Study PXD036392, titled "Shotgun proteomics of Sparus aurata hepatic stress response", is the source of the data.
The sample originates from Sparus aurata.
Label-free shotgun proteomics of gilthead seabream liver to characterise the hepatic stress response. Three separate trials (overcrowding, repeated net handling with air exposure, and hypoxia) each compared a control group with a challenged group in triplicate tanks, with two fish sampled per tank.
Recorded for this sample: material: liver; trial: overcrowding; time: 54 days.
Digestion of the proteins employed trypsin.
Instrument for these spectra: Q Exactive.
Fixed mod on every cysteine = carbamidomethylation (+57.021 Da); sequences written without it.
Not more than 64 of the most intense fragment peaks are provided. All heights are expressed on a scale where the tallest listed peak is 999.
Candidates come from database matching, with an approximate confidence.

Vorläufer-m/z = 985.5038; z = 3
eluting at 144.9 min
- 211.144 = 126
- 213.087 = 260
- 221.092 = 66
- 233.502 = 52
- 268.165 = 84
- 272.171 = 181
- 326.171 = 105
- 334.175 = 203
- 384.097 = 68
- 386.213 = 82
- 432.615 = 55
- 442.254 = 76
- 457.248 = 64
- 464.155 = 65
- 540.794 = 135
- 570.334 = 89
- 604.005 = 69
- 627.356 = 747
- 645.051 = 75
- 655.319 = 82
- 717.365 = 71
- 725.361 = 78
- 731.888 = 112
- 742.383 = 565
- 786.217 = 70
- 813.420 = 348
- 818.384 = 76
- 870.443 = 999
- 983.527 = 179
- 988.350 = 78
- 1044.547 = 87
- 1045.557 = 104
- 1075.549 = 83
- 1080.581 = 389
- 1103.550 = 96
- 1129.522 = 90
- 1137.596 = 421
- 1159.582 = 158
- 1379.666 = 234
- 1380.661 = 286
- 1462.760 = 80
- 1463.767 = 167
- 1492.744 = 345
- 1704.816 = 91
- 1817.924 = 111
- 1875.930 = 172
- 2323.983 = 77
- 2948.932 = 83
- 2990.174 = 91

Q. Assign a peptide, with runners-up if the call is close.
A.
  GYILEVYGAHFELPDLGPIGAN[+0.9840]GLANPR | 99%

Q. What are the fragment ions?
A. 272.171 [y2], 386.213 [y3], 457.248 [y4], 570.334 [y5], 627.356 [y6], 742.383 [y7], 813.420 [y8], 870.443 [y9], 983.527 [y10], 1080.581 [y11], 540.794 [y11 2+], 1137.596 [y12], 1462.760 [y15], 731.888 [y15 2+], 221.092 [b2], 334.175 [b3], 1103.550 [b10], 1379.666 [b12], 1492.744 [b13], 1704.816 [b15], 1817.924 [b16], 725.361 [y7-NH3], 1075.549 [a10], 211.144 [LP internal], 213.087 [PD internal], 268.165 [LGP internal], 326.171 [LPD internal], 1380.661 [b12 isotope]

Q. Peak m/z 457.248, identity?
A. The signal at m/z 457.248 corresponds to y4, namely the last 4 residues (ANPR), charge 1+.

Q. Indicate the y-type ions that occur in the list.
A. y2, y3, y4, y5, y6, y7, y8, y9, y10, y11, y12 and y15.

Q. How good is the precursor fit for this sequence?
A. The theoretical value, m/z 985.5064, yields a relative error of -2.7 ppm.